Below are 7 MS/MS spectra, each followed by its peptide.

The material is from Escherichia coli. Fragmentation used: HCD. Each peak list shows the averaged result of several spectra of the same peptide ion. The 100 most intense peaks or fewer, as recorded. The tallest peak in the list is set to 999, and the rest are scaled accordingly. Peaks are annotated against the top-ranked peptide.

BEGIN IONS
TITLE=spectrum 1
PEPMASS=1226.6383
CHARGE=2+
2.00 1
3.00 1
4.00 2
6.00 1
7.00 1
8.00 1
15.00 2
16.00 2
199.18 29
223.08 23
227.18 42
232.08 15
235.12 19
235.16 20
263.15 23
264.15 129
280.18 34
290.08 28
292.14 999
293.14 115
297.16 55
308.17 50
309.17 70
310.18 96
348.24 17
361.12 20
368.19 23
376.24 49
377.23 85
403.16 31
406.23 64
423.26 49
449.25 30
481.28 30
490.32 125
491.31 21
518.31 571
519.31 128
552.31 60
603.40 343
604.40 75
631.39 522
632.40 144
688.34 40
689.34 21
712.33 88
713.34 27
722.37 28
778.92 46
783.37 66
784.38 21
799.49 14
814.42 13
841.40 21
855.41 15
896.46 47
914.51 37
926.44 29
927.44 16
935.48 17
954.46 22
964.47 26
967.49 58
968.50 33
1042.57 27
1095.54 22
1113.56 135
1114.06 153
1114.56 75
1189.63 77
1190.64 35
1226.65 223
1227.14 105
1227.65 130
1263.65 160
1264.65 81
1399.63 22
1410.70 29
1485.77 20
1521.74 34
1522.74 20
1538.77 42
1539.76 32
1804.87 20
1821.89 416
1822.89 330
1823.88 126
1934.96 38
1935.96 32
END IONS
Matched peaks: 310.18 y2 +YK, 423.26 y3 +L, 552.31 y4 +E, 712.33 y5 +C(+57.02), 783.37 y6 +A, 896.46 y7 +L, 967.49 y8 +A, 1095.54 y9 +Q, 1263.65 y11 +PA, 1410.70 y12 +F, 1538.77 y13 +Q, 1821.89 y16 +PAD, 1934.96 y17 +I, 1113.56 y19²⁺ +PH(+57.02), 227.18 b2 +LL, 518.31 b4 +PH(+57.02), 631.39 b5 +I, 799.49 b7 +PA, 914.51 b8 +D, 1042.57 b9 +Q, 1189.63 b10 +F, 1485.77 b13 +PAQ, 778.92 b14²⁺ +A, 406.23 y3-NH3, 1521.74 y13-NH3, 1804.87 y16-NH3, 199.18 a2, 490.32 a4, 603.40 a5, 1226.65 parent²⁺, 232.08 int. AC(+57.02), 264.15 int. PH(+57.02)-CO, 280.18 int. H(+57.02)I-CO, 290.08 int. C(+57.02)E, 292.14 int. PH(+57.02), 297.16 int. PAQ, 308.17 int. H(+57.02)I, 361.12 int. AC(+57.02)E, 368.19 int. PAQA, 403.16 int. C(+57.02)EL, 481.28 int. PAQAL, 688.34 int. PH(+57.02)IPAD, 293.14 int. PH(+57.02)+i, 491.31 a4+i, 519.31 b4+i, 604.40 a5+i, 632.40 b5+i, 689.34 int. PH(+57.02)IPAD+i, 713.34 y5+i, 784.38 y6+i, 968.50 y8+i, 1114.06 y19²⁺+i, 1114.56 y19²⁺+2i, 1190.64 b10+i, 1227.14 parent²⁺+i, 1227.65 parent²⁺+2i, 1264.65 y11+i, 1522.74 y13-NH3+i, 1539.76 y13+i, 1822.89 y16+i, 1823.88 y16+2i, 1935.96 y17+i
Candidates, best first:
1. LLPH(+57.02)IPADQFPAQALAC(+57.02)ELYK (98%)
Molecular formula: C113H174N28O31S | Backbone bonds with an ion: 15 of 20 | Protein match: Tryptophanase (tnaA, P0A853)

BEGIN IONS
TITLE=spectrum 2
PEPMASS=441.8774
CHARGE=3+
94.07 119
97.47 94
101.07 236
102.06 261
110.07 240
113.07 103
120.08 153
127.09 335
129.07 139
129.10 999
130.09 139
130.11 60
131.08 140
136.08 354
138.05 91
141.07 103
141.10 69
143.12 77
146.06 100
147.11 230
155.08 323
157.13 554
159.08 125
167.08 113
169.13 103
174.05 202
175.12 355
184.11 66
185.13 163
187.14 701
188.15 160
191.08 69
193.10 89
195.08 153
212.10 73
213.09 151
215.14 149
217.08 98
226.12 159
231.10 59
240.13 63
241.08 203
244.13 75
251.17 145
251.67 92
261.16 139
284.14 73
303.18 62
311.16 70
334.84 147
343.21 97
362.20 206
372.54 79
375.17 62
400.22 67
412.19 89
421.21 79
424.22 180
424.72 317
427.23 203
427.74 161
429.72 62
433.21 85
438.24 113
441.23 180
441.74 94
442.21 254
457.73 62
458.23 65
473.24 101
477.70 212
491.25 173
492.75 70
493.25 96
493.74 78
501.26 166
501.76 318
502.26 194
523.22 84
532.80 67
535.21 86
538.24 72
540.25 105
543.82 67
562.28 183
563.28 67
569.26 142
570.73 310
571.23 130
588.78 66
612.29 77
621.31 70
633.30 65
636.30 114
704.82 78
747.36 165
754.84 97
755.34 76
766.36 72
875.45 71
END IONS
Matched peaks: 147.11 y1 +K, 261.16 y2 +N, 131.08 y2²⁺, 362.20 y3 +T, 491.25 y4 +E, 562.28 y5 +A, 747.36 y7 +GQ, 875.45 y8 +K, 438.24 y8²⁺, 129.10 y1-H2O, 130.09 y1-NH3, 244.13 y2-NH3, 473.24 y4-H2O, 429.72 y8-NH3²⁺, 241.08 b2-H2O, 102.06 a1, 231.10 a2, 101.07 immonium Q, 130.11 y1-H2O+i, 563.28 y5+i
Candidates, best first:
1. EEW(+3.99)KGQAETNK (99%)
Molecular formula: C55H86N16O22 | Backbone bonds with an ion: 7 of 10 | Protein match: Aspartate-semialdehyde dehydrogenase (asd, P0A9Q9)

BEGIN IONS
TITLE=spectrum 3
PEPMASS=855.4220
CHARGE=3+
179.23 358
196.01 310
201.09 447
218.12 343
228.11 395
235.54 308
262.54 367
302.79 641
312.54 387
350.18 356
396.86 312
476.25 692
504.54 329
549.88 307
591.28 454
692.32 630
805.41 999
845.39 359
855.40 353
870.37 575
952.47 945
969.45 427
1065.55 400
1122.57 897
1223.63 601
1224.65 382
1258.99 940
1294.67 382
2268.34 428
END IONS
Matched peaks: 476.25 y4, 591.28 y5 +D, 692.32 y6 +T, 805.41 y7 +L, 952.47 y8 +F, 1065.55 y9 +L, 1122.57 y10 +G, 1223.63 y11 +T, 1294.67 y12 +A, 201.09 int. AE, 1224.65 y11+i
Candidates, best first:
1. (+71.04)-WDEVGVDVVAEATGLFLTDETAR (90%)
Molecular formula: C113H174N28O40 | Backbone bonds with an ion: 9 of 22 | Protein match: Glyceraldehyde-3-phosphate dehydrogenase A (gapA, P0A9B2)

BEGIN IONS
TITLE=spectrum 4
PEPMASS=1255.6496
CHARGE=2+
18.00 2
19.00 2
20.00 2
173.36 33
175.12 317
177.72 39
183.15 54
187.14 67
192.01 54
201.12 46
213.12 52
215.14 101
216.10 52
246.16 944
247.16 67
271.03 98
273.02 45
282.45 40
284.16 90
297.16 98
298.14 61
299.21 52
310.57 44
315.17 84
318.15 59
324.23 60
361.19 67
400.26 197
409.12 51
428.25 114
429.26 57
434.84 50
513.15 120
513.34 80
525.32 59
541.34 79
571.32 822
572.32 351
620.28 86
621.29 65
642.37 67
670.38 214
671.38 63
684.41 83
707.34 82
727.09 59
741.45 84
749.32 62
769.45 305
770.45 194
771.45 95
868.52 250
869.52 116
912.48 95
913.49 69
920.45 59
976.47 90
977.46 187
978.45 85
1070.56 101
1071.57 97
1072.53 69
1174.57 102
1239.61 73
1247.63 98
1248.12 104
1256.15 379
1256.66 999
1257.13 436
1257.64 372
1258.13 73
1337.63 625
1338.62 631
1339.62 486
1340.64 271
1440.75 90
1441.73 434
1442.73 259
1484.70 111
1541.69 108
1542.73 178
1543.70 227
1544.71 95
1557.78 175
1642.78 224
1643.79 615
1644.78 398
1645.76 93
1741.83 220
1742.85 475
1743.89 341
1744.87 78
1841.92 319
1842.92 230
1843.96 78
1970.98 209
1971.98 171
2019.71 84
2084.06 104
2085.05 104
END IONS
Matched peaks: 175.12 y1 +R, 246.16 y2 +A, 361.19 y3 +D, 571.32 y5 +PL, 684.41 y6 +I, 912.48 y8 +NN, 1440.75 y13, 1642.78 y15 +SD, 1741.83 y16 +V, 315.17 b3 +KGE, 428.25 b4 +I, 541.34 b5 +L, 670.38 b6 +E, 769.45 b7 +V, 868.52 b8 +V, 1070.56 b10 +SD, 976.47 y18-H2O²⁺, 297.16 b3-H2O, 298.14 b3-NH3, 400.26 a4, 513.34 a5, 741.45 a7, 324.23 int. IPL, 247.16 y2+i, 429.26 b4+i, 572.32 y5+i, 671.38 b6+i, 770.45 b7+i, 771.45 b7+2i, 869.52 b8+i, 913.49 y8+i, 1071.57 b10+i
Candidates, best first:
1. KGEILEVVSDCPQSINNIPLDAR (99%)
Molecular formula: C107H180N30O37S | Backbone bonds with an ion: 13 of 22 | Protein match: Putative sulfur carrier protein YedF (yedF, P0AA31)

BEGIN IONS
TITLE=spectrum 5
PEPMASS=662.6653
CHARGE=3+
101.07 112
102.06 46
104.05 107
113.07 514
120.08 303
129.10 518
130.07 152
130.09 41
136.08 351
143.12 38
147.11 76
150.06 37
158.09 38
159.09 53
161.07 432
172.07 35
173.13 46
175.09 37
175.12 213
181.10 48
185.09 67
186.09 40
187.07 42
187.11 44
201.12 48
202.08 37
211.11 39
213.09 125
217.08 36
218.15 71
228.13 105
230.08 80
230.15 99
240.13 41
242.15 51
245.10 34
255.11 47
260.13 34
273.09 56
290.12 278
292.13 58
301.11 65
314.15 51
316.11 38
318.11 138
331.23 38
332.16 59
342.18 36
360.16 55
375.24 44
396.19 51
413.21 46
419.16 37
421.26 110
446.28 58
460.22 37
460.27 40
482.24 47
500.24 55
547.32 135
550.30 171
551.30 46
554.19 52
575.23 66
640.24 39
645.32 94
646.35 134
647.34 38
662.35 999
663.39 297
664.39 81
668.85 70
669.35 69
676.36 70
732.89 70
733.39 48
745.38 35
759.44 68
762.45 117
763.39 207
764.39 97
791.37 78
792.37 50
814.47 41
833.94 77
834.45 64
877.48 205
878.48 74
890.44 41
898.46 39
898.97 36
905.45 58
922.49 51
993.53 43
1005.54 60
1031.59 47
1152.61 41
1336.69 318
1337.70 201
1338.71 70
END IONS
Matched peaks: 147.11 y1 +K, 218.15 y2 +A, 331.23 y3 +I, 460.27 y4 +E, 646.35 y6 +AD, 922.49 y8 +YL, 993.53 y9 +A, 228.13 b2 +VQ, 342.18 b3 +N, 413.21 b4 +A, 500.24 b5 +S, 791.37 b7 +YQ, 129.10 y1-H2O, 130.09 y1-NH3, 201.12 y2-NH3, 211.11 b2-NH3, 396.19 b4-NH3, 482.24 b5-H2O, 101.07 immonium Q, 102.06 immonium E, 136.08 immonium Y, 647.34 y6+i, 792.37 b7+i
Candidates, best first:
1. VQNASYQV(+31.99)AAYLADEIAK (99%)
Molecular formula: C87H136N22O31 | Backbone bonds with an ion: 12 of 17

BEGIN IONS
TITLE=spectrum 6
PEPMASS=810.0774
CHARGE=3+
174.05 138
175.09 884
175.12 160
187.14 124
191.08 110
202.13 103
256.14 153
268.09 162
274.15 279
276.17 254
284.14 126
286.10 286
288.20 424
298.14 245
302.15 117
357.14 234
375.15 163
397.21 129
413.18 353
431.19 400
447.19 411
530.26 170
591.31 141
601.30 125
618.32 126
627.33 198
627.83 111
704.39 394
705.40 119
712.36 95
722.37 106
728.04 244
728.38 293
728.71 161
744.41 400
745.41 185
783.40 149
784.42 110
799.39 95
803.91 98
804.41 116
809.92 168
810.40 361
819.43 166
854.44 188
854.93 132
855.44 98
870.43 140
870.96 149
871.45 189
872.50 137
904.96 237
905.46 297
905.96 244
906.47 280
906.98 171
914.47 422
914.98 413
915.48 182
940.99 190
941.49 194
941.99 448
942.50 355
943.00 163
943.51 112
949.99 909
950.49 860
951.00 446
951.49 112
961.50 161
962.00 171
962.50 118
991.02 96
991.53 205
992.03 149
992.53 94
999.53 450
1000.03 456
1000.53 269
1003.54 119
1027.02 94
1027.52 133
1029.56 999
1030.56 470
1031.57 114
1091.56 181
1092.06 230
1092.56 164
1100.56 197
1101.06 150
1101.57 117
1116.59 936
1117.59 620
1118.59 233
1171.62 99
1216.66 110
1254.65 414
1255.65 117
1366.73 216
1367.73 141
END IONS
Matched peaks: 175.12 y1 +R, 276.17 y2 +T, 591.31 y5 +SVE, 704.39 y6 +L, 819.43 y7 +D, 1029.56 y9 +PI, 1116.59 y10 +S, 627.33 y11²⁺ +H, 1366.73 y12 +L, 1100.56 y20²⁺, 618.32 y11-H2O²⁺, 870.43 y16-NH3²⁺, 1091.56 y20-H2O²⁺, 804.41 parent-NH3³⁺, 627.83 y11²⁺+i, 705.40 y6+i, 1030.56 y9+i, 1031.57 y9+2i, 1092.06 y20-H2O²⁺+i, 1092.56 y20-H2O²⁺+2i, 1101.06 y20²⁺+i, 1101.57 y20²⁺+2i, 1117.59 y10+i, 1118.59 y10+2i, 1367.73 y12+i
Candidates, best first:
1. DLWVASSCSLLHSPIDLSVETR (98%)
Molecular formula: C106H170N28O35S | Backbone bonds with an ion: 10 of 21 | Protein match: 5-methyltetrahydropteroyltriglutamate--homocysteine methyltransferase (metE, P25665)

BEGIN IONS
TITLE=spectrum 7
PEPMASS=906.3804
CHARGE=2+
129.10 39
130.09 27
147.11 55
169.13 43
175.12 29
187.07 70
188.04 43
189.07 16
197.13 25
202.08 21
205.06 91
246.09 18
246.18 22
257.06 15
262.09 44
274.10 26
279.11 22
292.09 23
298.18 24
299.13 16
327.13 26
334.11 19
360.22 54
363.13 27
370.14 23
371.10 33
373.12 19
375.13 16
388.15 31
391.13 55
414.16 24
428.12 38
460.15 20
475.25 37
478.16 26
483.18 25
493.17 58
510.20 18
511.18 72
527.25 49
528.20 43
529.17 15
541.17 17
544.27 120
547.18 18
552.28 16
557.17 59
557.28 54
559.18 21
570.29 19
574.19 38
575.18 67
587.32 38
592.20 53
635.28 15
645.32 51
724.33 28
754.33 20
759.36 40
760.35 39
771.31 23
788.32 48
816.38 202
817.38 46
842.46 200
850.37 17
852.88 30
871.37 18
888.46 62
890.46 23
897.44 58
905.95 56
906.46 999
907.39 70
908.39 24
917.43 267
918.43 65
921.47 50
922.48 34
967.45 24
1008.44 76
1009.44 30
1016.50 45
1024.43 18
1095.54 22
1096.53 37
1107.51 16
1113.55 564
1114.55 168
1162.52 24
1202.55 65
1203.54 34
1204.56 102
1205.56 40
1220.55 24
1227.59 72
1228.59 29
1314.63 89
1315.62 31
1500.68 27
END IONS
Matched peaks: 147.11 y1 +K, 246.18 y2 +V, 360.22 y3 +N, 475.25 y4 +D, 635.28 y5 +C(+57.02), 850.37 y7 +NT, 1008.44 y9 +TG, 1107.51 y10 +V, 1204.56 y11 +P, 205.06 b2 +GM(+15.99), 262.09 b3 +G, 391.13 b4 +E, 478.16 b5 +S, 129.10 y1-H2O, 130.09 y1-NH3, 327.13 b4-CH4SO, 373.12 b4-H2O, 414.16 b5-CH4SO, 460.15 b5-H2O, 363.13 a4, 1009.44 y9+i, 1205.56 y11+i
Candidates, best first:
1. GM(+15.99)GESN(+15.99)PVTGNTC(+57.02)DNVK (98%)
Molecular formula: C69H114N22O31S2 | Backbone bonds with an ion: 13 of 16 | Protein match: Outer membrane protein A (ompA, P0A910)